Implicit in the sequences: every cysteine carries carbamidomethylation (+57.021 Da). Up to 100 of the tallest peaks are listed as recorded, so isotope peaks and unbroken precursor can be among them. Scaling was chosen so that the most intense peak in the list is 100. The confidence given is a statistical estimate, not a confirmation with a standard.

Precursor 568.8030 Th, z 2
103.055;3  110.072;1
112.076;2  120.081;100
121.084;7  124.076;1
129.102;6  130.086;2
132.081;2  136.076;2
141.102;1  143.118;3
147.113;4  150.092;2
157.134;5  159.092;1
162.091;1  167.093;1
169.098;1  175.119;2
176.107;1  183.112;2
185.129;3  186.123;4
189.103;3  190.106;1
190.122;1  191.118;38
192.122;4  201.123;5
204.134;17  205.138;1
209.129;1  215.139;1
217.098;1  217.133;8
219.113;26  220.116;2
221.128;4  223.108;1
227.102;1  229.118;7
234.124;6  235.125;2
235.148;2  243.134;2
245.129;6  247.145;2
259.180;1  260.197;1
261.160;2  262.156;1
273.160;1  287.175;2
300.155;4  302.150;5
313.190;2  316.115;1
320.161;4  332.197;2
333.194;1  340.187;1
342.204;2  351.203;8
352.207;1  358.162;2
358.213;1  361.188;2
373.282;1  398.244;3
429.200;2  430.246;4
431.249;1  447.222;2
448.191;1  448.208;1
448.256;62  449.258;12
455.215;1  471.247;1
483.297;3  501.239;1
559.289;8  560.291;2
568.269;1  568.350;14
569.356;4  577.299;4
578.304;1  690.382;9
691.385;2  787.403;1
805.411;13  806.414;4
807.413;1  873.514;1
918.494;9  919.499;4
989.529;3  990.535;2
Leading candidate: FALDLEPFGK - 0.99
PTMs: none | Elemental formula: C55H81N11O15 | Monoisotopic mass: 1135.5914 Da | Intensity explained: 82% | Bonds covered: 9 of 9 | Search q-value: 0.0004 | Observed mass: 1135.591 Da
Fragment assignments: y1 at 147.113, y2 at 204.134, y3 at 351.203, y4 at 448.256, y5 at 577.299, y6 at 690.382, y7 at 805.411, y8 at 918.494, y9 at 989.529, b2 at 219.113, b3 at 332.197, b4 at 447.222, y1-H2O at 129.102, y1-NH3 at 130.086, y2-H2O at 186.123, y3-H2O at 333.194, y4-H2O at 430.246, y5-H2O at 559.289, y7-H2O at 787.403, a2 at 191.118, internal AL-CO at 157.134, internal AL at 185.129, internal LD-CO at 201.123, internal LE-CO at 215.139, internal PF-CO at 217.133, internal EP at 227.102, internal LD at 229.118, internal LE at 243.134, internal PF at 245.129, internal ALD at 300.155, internal PFG at 302.150, internal LEP at 340.187, internal LDL at 342.204, internal DLE at 358.162, internal DLEP at 455.215, internal LDLE at 471.247, imm. F at 120.081, imm. F isotope at 121.084, a2 isotope at 192.122, y2 isotope at 205.138, b2 isotope at 220.116, y3 isotope at 352.207, y4-H2O isotope at 431.249, y4 isotope at 449.258, y5-H2O isotope at 560.291, y5 isotope at 578.304, y6 isotope at 691.385, y7 isotope at 806.414, y7 2nd isotope at 807.413, y8 isotope at 919.499, y9 isotope at 990.535

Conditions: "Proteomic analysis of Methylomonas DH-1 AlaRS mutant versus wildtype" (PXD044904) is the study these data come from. In terms of species, the sample is from Methylomonas sp. Experimental condition: strain: DH-1; material: cells; medium: nitrate mineral salts medium with 20% methane. Cleavage enzyme: trypsin. Tandem mass spectra were obtained on Q Exactive Plus by means of HCD fragmentation.